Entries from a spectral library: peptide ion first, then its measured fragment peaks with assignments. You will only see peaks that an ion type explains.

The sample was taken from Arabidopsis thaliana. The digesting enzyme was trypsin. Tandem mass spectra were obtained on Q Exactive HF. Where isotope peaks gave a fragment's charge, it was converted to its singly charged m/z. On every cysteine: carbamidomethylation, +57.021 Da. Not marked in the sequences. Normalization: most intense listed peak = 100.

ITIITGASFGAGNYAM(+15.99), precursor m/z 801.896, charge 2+
- [120.081, 14%] [imm F]
- [136.076, 32%] [imm Y]
- [166.053, 100%] [y(1)]
- [172.071, 7%] [GN internal]
- [173.092, 21%] [y(2)-CH4SO]
- [187.144, 15%] [a(2)]
- [197.128, 21%] [b(2)-H2O]
- [199.180, 10%] [II-CO internal]
- [215.139, 38%] [b(2)]
- [227.176, 6%] [II internal]
- [237.090, 82%] [y(2)]
- [310.212, 89%] [b(3)-H2O]
- [328.223, 34%] [b(3)]
- [335.135, 11%] [GNY internal]
- [343.197, 8%] [ITGA internal]
- [400.153, 26%] [y(3)]
- [406.172, 15%] [AGNY internal]
- [413.311, 10%] [a(4)]
- [429.271, 7%] [TIIT internal]
- [441.307, 10%] [b(4)]
- [524.346, 5%] [b(5)-H2O]
- [542.355, 7%] [b(5)]
- [571.217, 12%] [y(5)]
- [642.249, 5%] [y(6)]
- [652.400, 5%] [b(7)-H2O]
- [670.410, 5%] [b(7)]
- [699.276, 27%] [y(7)]
- [739.433, 9%] [b(8)-H2O]
- [846.337, 11%] [y(8)]
- [1185.629, 9%] [b(13)-H2O]
Confidence in the match: 0.99

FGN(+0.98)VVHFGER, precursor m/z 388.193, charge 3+
- [84.045, 2%] [imm E-H2O]
- [102.055, 2%] [imm E]
- [110.072, 15%] [imm H]
- [120.081, 100%] [imm F]
- [173.056, 1%] [GN(+0.98) internal]
- [175.119, 9%] [y(1)]
- [177.102, 4%] [a(2)]
- [187.108, 4%] [N(+0.98)V-CO internal]
- [205.097, 3%] [b(2)]
- [215.103, 2%] [N(+0.98)V internal]
- [237.135, 3%] [VH internal]
- [272.124, 13%] [GN(+0.98)V internal]
- [285.134, 2%] [HF internal]
- [320.123, 2%] [b(3)]
- [361.183, 7%] [y(3)]
- [451.227, 3%] [N(+0.98)VVH internal]
- [479.739, 3%] [y(8)++]
- [491.225, 1%] [y(4)-NH3]
- [645.309, 59%] [y(5)]
- [744.380, 22%] [y(6)]
- [843.442, 7%] [y(7)]
- [997.486, 2%] [y(9)-H2O]
- [1015.495, 53%] [y(9)]
Confidence in the match: 0.99